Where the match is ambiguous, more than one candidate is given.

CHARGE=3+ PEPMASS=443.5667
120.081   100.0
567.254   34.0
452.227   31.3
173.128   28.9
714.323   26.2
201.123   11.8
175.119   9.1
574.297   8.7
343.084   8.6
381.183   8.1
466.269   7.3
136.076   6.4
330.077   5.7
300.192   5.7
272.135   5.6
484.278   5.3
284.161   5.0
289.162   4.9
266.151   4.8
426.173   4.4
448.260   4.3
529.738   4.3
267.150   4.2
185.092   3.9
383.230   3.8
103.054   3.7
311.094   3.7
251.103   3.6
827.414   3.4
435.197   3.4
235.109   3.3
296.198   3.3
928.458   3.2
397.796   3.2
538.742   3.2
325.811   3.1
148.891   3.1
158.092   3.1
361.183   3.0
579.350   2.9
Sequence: SLVTTLFDYNR [0.99]
Monoisotopic mass: 1327.6772 Da; Backbone bonds with an ion: 9 of 10; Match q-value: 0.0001; Observed mass: 1327.678 Da; Order not shown by the fragments: S1-L2
Fragment matches: 120.081 immonium F, 136.076 immonium Y, 158.092 y1-NH3, 173.128 a2, 175.119 y1, 201.123 b2, 272.135 y2-NH3, 289.162 y2, 300.192 b3, 383.230 b4-H2O, 435.197 y3-NH3, 452.227 y3, 484.278 b5-H2O, 567.254 y4, 714.323 y5, 827.414 y6, 928.458 y7

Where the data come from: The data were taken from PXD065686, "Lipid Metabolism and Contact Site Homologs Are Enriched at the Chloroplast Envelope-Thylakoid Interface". Source species: Lathyrus oleraceus. Recorded for this sample: material: chloroplast membrane fraction; extract: sucrose gradient membrane fraction, in-gel tryptic digest. The protease used was trypsin. Data were collected on Orbitrap Eclipse.